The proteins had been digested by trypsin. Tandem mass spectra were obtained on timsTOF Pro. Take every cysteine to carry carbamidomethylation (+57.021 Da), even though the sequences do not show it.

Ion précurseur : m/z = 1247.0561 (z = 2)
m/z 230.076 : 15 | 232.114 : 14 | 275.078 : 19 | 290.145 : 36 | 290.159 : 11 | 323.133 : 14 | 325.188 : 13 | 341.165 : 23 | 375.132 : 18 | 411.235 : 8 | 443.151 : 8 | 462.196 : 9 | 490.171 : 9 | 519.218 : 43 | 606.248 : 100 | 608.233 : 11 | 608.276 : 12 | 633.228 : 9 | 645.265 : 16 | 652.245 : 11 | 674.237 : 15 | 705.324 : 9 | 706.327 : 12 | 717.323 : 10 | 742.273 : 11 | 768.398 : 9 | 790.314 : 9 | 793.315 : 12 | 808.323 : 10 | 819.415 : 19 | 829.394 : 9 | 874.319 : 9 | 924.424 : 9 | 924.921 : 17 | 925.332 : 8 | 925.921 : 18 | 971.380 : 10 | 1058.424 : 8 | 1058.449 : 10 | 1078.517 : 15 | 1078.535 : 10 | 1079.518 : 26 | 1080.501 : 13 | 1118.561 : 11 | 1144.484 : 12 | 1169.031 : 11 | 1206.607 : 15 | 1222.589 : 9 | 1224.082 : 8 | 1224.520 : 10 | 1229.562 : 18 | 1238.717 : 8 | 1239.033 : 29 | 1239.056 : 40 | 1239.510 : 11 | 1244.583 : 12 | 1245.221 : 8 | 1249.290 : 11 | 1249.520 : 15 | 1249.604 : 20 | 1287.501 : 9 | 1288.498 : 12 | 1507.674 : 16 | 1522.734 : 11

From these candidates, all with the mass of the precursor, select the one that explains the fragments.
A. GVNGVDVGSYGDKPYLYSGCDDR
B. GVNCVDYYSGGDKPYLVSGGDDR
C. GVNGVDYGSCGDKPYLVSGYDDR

B
b and y ions matched to peaks: 2 for A, 15 for B and 4 for C.

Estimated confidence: very strong, 99%
Ion assignments: [(606.248, "y6+"), (519.218, "y5+"), (290.145, "y2+"), (375.132, "int(CVD)"), (924.921, "y17++"), (645.265, "b6+"), (1078.517, "y10+"), (230.076, "int(GGD)"), (1206.607, "y11+"), (1288.498, "b12+ iso1"), (1522.734, "y15+"), (1169.031, "y21++"), (808.323, "b7+"), (971.380, "b8+"), (705.324, "y7+"), (790.314, "b7-H2O+"), (462.196, "y4+"), (1287.501, "b12+"), (1058.424, "b9+")]